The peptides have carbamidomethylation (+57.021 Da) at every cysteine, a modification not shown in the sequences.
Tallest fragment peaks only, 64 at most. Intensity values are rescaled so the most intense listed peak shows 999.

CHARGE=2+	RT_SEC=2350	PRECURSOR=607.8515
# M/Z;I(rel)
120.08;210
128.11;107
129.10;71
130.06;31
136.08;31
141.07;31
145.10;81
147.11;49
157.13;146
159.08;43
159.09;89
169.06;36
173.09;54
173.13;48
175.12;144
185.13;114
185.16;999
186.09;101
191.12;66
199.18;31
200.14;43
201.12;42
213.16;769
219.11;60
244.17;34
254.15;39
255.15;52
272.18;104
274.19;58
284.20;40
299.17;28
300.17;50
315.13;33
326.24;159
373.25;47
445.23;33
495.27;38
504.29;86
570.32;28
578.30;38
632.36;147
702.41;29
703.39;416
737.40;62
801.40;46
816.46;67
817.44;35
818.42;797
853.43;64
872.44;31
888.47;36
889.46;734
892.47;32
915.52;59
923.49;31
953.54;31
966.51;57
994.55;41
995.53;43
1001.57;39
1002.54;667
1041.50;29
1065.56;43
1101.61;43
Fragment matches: 175.12 y1, 274.19 y2, 373.25 y3, 504.29 y4, 632.36 y5, 703.39 y6, 818.42 y7, 889.46 y8, 445.23 y8++, 1002.54 y9, 1101.61 y10, 213.16 b2, 326.24 b3, 872.44 y8-NH3, 185.16 a2, 157.13 int LA-CO, 185.13 int LA, 284.20 int VLA, 315.13 int N(deam)AQ
Peptide call: LVLAN(deam)AQMVVR (almost certain, 99%)
Molecular formula: C53H95N15O15S
Theoretical neutral mass: 1213.6853 Da
Precursor error: +2.6 ppm
Intensity explained: 70%
Backbone bonds with an ion: 10 of 10
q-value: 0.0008
Source protein: Aerobic glycerol-3-phosphate dehydrogenase (glpD, P13035)
Protein positions: 151-161
Precursor neutral mass: 1213.688 Da
Order taken from the database: none

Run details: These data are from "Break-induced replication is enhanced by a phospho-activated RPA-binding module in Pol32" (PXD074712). The study's record names Escherichia coli and Saccharomyces cerevisiae. Experimental condition: material: recombinant Trx-Pol32 RBM (aa 248-264) fusion protein expressed in E. coli; treatment: in vitro kinase reaction with TAP-tagged Cdc7. Cleavage enzyme: trypsin. Spectra from Orbitrap Exploris 480, fragmentation method HCD.